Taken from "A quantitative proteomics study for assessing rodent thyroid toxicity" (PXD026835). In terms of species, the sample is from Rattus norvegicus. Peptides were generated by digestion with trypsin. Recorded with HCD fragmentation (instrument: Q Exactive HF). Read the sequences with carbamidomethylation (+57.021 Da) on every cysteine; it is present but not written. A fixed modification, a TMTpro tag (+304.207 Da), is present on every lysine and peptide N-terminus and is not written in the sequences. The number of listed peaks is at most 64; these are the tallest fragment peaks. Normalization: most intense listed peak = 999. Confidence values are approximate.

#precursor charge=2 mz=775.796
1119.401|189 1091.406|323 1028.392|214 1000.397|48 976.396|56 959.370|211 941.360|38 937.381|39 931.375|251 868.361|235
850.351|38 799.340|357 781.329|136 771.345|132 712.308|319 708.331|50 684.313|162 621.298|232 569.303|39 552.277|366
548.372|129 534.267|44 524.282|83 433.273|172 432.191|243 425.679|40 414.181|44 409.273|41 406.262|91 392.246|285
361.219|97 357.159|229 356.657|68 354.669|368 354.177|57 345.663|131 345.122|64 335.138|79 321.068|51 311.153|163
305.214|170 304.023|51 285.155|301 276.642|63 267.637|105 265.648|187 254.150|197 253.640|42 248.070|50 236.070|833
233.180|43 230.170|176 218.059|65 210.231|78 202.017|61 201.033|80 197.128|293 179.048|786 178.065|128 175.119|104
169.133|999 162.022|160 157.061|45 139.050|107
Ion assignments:
y1 +C: 179.048
y2 +G: 236.070
y3 +V: 335.138
y4 +P: 432.191
b1 +S: 392.246
b2 +C: 552.277
b3 +C: 712.308
b4 +S: 799.340
b5 +C: 959.370
b6 +C: 1119.401
y2-18: 218.059
y4-18: 414.181
b2-18: 534.267
b4-18: 781.329
b5-18: 941.360
a2: 524.282
a3: 684.313
a4: 771.345
a5: 931.375
a6: 1091.406
internal-PVG: 254.150
internal-CPV: 357.159
cleaved tag: 305.214
Ranked matches:
- SCCSCCPVGC [secure, 99%]
Modifications: only the fixed ones; Chemical formula: C51[13C]7H96N16[15N]2O21S5; Calculated monoisotopic mass: 1549.5777 Da; Share of listed intensity explained: 50%; Bonds covered: 9 of 9; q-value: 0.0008; Cleavage: one end was not made by the enzyme; Stretches of unproven order: none